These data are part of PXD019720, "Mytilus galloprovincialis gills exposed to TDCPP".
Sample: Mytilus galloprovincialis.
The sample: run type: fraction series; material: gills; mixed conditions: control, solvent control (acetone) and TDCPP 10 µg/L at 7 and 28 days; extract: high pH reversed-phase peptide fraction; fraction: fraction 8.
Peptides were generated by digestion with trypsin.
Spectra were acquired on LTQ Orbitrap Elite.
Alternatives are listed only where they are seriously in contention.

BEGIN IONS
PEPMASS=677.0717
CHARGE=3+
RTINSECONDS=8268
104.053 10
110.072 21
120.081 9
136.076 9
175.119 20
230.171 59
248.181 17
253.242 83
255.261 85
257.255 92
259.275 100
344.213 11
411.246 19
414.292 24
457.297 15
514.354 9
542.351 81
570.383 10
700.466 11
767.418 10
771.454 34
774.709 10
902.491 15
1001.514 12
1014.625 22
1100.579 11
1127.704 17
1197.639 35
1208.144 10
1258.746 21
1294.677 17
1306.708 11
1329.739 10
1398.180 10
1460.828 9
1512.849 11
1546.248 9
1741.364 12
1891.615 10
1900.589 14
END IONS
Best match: [TMT6plex]-NLINSMLTVNPAK[TMT6plex]R
Certainty: confident
Mods: a TMT 6/10/11-plex tag on the N-terminus and a TMT 6/10/11-plex tag on K13
Elemental formula: C83[13C]8H159N23[15N]2O24S
Monoisotopic mass: 2028.1920 Da
Mass error: +0.6 ppm
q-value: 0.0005
From protein: calcium/calmodulin-dependent protein kinase (MGAL_10B033051, A0A8B6CT41)
Protein's organism: Mytilus galloprovincialis
What each peak is: 104.053 Imm-M, 175.119 y1, 230.171 intact tag, 344.213 b1, 457.297 b2, 570.383 b3, 700.466 y4, 771.454 b5, 902.491 b6, 1014.625 y7, 1127.704 y8, 1258.746 y9, 1329.739 b10
Probable co-eluting peptide: [TMT6plex]-LAQPPPPVFSAVADHVR (3+), giving 411.246 y3, 414.292 b2, 542.351 b3, 767.418 y7, 1001.514 y9, 1100.579 y10, 1197.639 y11